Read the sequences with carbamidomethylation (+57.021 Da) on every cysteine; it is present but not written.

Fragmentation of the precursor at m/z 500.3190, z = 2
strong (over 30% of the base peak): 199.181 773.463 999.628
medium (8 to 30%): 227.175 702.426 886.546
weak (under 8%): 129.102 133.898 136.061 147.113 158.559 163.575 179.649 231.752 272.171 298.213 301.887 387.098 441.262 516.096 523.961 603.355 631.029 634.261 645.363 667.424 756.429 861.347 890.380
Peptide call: LIAVNRVSK
Estimated confidence: high, 99%
Error: -0.2 ppm
Intensity explained: 89%
Cleavages seen: 6 of 8
Organism: Escherichia coli
Matched peaks:
147.113 y1
603.355 y5
702.426 y6
773.463 y7
886.546 y8
227.175 b2
298.213 b3
667.424 b6
129.102 y1-H2O
756.429 y7-NH3
199.181 a2
999.628 precursor

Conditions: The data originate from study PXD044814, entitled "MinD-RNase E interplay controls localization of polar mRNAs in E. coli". The sample originates from Escherichia coli. Recorded for this sample: strain: chi1488 (minicell-producing); material: minicells (cell poles); extract: anti-GFP pull-down of MS2-GFP-bound RNA, on-bead tryptic digest. Proteins were subjected to digestion with trypsin. The experiment used Q Exactive Plus as its mass spectrometer. Charge deconvolution was applied to those fragments whose charge was readable.